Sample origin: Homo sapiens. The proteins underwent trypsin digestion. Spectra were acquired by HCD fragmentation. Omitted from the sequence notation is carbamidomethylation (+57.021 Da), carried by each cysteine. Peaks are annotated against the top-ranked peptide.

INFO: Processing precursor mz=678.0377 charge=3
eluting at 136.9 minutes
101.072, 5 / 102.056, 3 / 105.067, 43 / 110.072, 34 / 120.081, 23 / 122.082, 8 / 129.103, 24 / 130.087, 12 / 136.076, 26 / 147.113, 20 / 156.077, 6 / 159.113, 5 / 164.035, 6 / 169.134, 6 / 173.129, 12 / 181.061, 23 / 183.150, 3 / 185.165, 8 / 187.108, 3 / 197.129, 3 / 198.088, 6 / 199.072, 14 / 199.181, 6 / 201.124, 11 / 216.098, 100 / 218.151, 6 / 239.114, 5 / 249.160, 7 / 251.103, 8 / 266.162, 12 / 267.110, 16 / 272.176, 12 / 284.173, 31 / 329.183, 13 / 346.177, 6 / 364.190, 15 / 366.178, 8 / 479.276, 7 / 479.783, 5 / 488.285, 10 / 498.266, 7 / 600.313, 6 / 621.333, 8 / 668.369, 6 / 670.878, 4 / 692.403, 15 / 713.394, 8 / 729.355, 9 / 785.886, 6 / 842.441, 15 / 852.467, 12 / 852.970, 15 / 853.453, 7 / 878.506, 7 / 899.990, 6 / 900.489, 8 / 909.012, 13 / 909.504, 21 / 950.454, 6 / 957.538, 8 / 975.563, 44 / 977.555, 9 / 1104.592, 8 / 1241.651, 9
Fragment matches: y1 (147.113), y2 (284.173), y4 (498.266), y6 (668.369), y8 (878.506), y9 (975.563), y9²⁺ (488.285), y10 (1104.592), y11 (1241.651), y11²⁺ (621.333), y12²⁺ (670.878), y15²⁺ (852.467), y16²⁺ (909.012), b2 (216.098), b3 (329.183), y1-H2O (129.103), y1-NH3 (130.087), y2-H2O (266.162), y9-H2O (957.538), y9-H2O²⁺ (479.276), y16-H2O²⁺ (899.990), y16-NH3²⁺ (900.489), b2-H2O (198.088), b2-NH3 (199.072), int. LS-CO (173.129), int. LS (201.124), int. HE-CO (239.114), int. SY (251.103), int. HE (267.110), int. LSY-H2O (346.177), int. LSY (364.190), int. VHE (366.178), imm(Q) (101.072), imm(E) (102.056), imm(H) (110.072), imm(Y) (136.076), y15²⁺+i (852.970)
Proposed peptides: {"SQLSYLVHEPPLAVVDHK": 0.99}
PTMs: none; Calculated mass: 2031.0789 Da; Share of listed intensity explained: 67%; Cleavages seen: 11 of 17; Protein match: Bile salt export pump (ABCB11, O95342)